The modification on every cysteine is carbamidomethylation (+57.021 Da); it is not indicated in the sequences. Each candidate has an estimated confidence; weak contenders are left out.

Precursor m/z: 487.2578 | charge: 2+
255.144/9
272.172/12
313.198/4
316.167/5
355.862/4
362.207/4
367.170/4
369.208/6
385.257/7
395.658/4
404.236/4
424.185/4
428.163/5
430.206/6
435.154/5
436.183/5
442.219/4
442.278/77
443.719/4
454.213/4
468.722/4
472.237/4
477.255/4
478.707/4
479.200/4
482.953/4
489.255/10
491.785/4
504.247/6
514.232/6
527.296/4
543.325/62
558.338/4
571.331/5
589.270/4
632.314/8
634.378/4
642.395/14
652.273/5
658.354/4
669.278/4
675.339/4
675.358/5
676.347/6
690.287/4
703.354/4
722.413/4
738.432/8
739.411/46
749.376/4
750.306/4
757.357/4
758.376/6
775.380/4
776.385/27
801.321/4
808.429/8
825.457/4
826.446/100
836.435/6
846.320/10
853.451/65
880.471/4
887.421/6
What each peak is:
y2-NH3: 255.144
y2: 272.172
y3: 385.257
y4: 442.278
b5-H2O: 514.232
y5: 543.325
b6: 589.270
y6: 642.395
y7: 739.411
y8-H2O: 808.429
y8: 826.446
Interpretation: FSN[-17.0265]VTGIPR
Match confidence: moderate, 75%
Other contenders: another sequence or form [very weak, 25%]
Neutral mass: 972.501 Da

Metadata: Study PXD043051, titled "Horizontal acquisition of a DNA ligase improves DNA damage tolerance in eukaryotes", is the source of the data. The sample was taken from Adineta vaga. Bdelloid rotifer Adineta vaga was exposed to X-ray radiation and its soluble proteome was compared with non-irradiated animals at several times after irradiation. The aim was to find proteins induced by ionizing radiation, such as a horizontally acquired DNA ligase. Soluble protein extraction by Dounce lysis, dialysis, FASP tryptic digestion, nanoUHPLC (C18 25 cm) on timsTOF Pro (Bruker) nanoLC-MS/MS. Sample conditions: material: whole animal soluble protein extract. Digestion: trypsin. The peptides were measured on timsTOF Pro.